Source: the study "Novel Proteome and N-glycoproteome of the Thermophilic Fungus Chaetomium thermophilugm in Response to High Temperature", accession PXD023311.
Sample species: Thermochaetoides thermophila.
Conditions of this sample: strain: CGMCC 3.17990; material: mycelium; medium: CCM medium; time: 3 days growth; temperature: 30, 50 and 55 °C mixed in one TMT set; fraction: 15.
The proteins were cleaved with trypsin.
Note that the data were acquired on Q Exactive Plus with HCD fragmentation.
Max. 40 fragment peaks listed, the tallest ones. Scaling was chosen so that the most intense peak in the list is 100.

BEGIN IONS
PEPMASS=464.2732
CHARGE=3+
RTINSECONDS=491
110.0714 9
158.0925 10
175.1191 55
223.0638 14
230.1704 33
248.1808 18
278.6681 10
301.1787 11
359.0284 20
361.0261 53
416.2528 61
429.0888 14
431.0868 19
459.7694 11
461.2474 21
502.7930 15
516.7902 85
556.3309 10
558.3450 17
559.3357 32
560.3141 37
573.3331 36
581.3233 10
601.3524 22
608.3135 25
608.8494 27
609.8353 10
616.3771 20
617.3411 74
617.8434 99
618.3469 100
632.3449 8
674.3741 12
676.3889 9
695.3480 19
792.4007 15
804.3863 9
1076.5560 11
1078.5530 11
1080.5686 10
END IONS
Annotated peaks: {"175.1191": "y1", "560.3141": "y5", "804.3863": "y7", "416.2528": "b3^2", "459.7694": "b4^2", "516.7902": "b5^2", "573.3331": "b6^2", "608.8494": "b7^2", "158.0925": "y1-NH3", "230.1704": "tag ion"}
Candidates: {"(+229.16)-K(+229.16)EDSNLAR": "confident"}
Calculated mass: 1389.7982 Da; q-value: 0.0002; Protein match: Protein kinase domain-containing protein (CTHT_0000080, G0RXR1); Organism: Chaetomium thermophilum; Order not fixed by the main ion series: E2-D3